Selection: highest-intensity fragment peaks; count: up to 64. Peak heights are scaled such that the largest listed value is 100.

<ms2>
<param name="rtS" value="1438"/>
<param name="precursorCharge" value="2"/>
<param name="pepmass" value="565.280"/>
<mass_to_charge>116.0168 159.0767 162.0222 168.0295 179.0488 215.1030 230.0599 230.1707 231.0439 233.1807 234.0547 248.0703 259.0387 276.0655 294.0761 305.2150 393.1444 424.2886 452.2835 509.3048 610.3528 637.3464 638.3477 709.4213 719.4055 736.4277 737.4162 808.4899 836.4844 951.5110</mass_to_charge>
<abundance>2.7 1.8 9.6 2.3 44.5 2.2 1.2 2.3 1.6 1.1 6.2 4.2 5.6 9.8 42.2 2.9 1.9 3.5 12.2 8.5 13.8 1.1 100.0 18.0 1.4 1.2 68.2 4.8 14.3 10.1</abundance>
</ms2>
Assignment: [+304.2071]-FGEVVDC[+57.0215], 99%
Mods: a TMTpro tag on the N-terminus and carbamidomethylation on C7
Molecular formula: C43[13C]7H77N9[15N]2O16S
Bond coverage: 6 of 6
Peak labels: {"179.05": "y(1)", "215.10": "int. VD", "276.07": "y(2)-H2O", "294.08": "y(2)", "305.22": "cleaved tag", "393.14": "y(3)", "424.29": "a(1)", "452.28": "b(1)", "509.30": "b(2)", "610.35": "a(3)", "638.35": "b(3)", "709.42": "a(4)", "719.41": "b(4)-H2O", "737.42": "b(4)", "808.49": "a(5)", "836.48": "b(5)", "951.51": "b(6)"}

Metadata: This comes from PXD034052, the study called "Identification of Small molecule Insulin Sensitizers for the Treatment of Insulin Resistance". This one is from Mus musculus. Recorded for this sample: multiplex: pooled TMTpro-16plex channels of mixed experimental conditions. The proteins underwent trypsin digestion. MS2 spectra: HCD, acquired on Orbitrap Eclipse.